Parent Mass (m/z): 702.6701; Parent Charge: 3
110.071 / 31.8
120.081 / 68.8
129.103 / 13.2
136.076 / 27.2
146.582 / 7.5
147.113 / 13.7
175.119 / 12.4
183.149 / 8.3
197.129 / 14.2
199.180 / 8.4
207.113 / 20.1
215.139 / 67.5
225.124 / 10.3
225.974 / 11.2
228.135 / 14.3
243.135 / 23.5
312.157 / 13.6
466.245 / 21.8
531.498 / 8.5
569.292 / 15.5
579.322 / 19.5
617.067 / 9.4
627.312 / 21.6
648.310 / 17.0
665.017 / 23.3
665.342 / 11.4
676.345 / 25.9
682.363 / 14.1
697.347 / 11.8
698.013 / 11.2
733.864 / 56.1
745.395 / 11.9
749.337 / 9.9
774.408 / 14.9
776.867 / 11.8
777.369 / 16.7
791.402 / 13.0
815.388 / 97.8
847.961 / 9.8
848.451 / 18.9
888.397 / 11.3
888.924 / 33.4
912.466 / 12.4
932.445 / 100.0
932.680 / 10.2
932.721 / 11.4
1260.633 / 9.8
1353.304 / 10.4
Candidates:
#1 ELSFYDVDREC(cam)IIGSFR	0.99
Calculated monoisotopic mass: 2104.9888 Da
Intensity explained: 57%
Backbone bonds with an ion: 9 of 16
Observed mass: 2104.988 Da
Fragment assignments: 120.081: Imm-F, 136.076: Imm-Y, 175.119: y1, 215.139: a2, 225.124: b2-H2O, 243.135: b2, 312.157: b3-H2O, 466.245: y4, 569.292: y9^2, 579.322: y5, 676.345: y11^2, 733.864: y12^2, 815.388: y13^2, 888.924: y14^2, 932.445: y15^2

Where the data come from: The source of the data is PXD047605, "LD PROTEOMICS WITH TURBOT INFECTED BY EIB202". The analysed material came from Scophthalmus maximus. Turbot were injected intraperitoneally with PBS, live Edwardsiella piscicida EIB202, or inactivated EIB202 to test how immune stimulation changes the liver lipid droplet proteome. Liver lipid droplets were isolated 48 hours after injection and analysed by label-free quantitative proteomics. Recorded for this sample: material: liver lipid droplets; time: 48 hours post-injection; treatment: PBS injection (control). enzyme=trypsin. How were the spectra acquired? On Q Exactive HF, using HCD.